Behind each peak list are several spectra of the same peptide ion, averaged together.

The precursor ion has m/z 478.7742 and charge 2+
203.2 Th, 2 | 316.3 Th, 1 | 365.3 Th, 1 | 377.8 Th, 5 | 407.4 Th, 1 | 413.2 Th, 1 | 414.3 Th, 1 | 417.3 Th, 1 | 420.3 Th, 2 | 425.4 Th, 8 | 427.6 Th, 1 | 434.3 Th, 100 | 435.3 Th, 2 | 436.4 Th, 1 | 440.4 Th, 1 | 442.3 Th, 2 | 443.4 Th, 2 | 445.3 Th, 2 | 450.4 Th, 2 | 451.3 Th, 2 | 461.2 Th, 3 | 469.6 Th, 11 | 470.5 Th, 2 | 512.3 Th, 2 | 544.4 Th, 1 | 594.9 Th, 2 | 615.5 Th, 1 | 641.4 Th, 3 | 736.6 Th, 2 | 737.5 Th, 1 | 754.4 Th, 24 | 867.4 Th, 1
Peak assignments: y2 at 203.2; y3 at 316.3; b5 at 413.2; y4 at 445.3; parent-H2O²⁺ at 469.6; b6 at 512.3; b7 at 641.4; b8 at 754.4
Rank 1: QAGGVVELIA
Match confidence: secure, 99%
Elemental formula: C42H73N11O14
Theoretical neutral mass: 955.5338 Da
Matched intensity: 24%
Bonds covered: 4 of 9

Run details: The biological source of the sample is Schizosaccharomyces pombe. The experiment used CID for fragmentation. Fragment m/z values are accurate only to about 0.5.